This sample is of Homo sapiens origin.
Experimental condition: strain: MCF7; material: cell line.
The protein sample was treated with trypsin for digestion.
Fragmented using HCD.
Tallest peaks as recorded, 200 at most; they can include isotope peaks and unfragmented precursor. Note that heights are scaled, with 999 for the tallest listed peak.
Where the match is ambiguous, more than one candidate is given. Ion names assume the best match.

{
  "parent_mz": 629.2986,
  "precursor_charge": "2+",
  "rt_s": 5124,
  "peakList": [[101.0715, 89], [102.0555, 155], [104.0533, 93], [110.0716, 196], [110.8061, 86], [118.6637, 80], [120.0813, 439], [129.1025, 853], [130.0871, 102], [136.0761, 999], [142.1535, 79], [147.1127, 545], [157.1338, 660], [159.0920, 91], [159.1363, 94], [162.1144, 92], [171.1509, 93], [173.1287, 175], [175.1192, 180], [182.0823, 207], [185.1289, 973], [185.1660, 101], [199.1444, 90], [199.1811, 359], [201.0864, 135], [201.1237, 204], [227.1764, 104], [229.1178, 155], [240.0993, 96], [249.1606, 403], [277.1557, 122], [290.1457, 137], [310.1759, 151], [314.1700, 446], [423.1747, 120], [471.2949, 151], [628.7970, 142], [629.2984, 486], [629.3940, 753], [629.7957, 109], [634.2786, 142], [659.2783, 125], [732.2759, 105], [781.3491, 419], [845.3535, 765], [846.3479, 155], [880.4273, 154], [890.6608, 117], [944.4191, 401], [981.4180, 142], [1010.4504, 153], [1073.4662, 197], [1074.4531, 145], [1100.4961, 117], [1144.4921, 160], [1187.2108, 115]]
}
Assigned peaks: 102.0555: E immonium; 104.0533: M immonium; 129.1025: y1-H2O; 130.0871: y1-NH3; 136.0761: Y immonium; 147.1127: y1; 157.1338: a2; 159.0920: W immonium; 185.1289: b2; 201.0864: int(AE); 201.1237: int(EV-CO); 229.1178: int(EV); 310.1759: y2; 314.1700: b3; 423.1747: y6²⁺; 629.2984: p²⁺; 629.7957: p²⁺ isotope; 659.2783: y5; 781.3491: y6-CH4SO; 845.3535: y6; 944.4191: y7; 1073.4662: y8; 1144.4921: y9
Top hit: LAEVWM(+15.99)DSYK (near certain)
Calculated monoisotopic mass: 1256.5747 Da | Share of listed intensity explained: 60% | Backbone bonds with an ion: 7 of 9 | Protein match: Polypeptide N-acetylgalactosaminyltransferase 6 (GALNT6, Q8NCL4) | Residues: 431-440 | Organism: Homo sapiens | Neutral mass: 1256.583 Da | Order not shown by the fragments: M6-S8